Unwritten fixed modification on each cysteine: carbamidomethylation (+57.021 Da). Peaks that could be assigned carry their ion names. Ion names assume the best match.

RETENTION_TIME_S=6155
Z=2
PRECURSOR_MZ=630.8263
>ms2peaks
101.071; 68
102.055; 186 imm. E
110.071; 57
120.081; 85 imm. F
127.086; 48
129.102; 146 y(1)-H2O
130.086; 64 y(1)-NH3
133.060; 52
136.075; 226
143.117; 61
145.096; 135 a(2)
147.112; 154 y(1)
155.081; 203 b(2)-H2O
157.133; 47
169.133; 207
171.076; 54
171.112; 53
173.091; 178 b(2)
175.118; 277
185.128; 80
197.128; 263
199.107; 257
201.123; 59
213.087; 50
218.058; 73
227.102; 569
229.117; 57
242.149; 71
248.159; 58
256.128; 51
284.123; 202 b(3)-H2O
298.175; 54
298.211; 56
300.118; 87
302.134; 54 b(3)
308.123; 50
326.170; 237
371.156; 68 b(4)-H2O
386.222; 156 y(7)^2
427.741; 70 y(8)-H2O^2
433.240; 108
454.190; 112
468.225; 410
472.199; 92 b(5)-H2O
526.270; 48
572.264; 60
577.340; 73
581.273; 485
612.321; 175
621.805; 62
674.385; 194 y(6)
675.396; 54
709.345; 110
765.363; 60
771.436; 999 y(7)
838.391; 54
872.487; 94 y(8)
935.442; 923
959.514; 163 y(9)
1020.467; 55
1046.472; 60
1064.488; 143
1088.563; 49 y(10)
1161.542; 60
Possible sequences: {"ATESTPPPSFVK": "99%"}
Modified residues: none
Calculated monoisotopic mass: 1259.6398 Da
Intensity explained: 34%
Bond coverage: 6 of 11
Probably co-isolated: VPEPEFEGQTK [z=2] - b(2) 197.128, y(2) 248.159, b(3) 326.170, y(4) 433.240, y(6) 709.345, y(7) 838.391, y(8) 935.442, y(9) 1064.488, y(10) 1161.542

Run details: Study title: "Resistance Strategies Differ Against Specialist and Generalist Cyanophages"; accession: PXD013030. The sample: organism: Synechococcus; treatment: cyanophage infection. Proteins were cut into peptides with trypsin. The measurements used Q Exactive as the mass spectrometer and HCD for fragmentation.